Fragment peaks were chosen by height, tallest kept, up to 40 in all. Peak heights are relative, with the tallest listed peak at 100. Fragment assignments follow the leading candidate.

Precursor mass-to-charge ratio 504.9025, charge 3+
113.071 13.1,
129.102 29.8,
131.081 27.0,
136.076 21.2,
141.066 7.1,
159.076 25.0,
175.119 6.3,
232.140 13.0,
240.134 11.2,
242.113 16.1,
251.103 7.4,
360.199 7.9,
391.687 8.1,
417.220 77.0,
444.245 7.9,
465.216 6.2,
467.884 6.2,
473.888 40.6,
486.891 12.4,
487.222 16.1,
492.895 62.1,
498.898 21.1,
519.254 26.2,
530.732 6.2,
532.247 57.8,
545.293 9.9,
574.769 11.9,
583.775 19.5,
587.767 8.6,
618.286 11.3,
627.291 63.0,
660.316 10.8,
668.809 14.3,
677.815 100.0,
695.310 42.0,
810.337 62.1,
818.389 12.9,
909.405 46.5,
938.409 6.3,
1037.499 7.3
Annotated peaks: y_1 175.12 | y_2 232.14 | y_3 360.20 | y_4 417.22 | y_5 532.25 | y_6 695.31 | y_7 810.34 | y_8 909.41 | y_9 1037.50 | y_9^2 519.25 | y_10^2 583.78 | y_11^2 627.29 | y_12^2 677.82 | b_2 159.08 | b_8 818.39 | y_10-H2O^2 574.77 | y_11-H2O^2 618.29 | y_12-H2O^2 668.81 | b_2-H2O 141.07 | b_3-H2O 242.11 | a_2 131.08 | parent-H2O^3 498.90 | int. SEKV 444.25 | Imm-Y 136.08
Call: GTTSEKVDYDGQGR
Probability correct: 99%
Alternatives: none
Modified residues: none; Formula: C61H97N19O26; Precursor error: +0.3 ppm; Matched intensity: 73%; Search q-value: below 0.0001; Protein: Teneurin-3 (TENM3, Q9P273); Protein positions: 1835-1848; Organism: Homo sapiens; Neutral mass: 1511.686 Da

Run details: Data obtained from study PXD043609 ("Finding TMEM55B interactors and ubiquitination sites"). This one is from Homo sapiens. Recorded for this sample: strain: U2OS; material: cells; genotype: overexpression of TMEM55B-GFP; extract: GFP immunoprecipitation, gel bands. Protease used: trypsin. How were the spectra acquired? On Orbitrap Fusion Lumos, using HCD.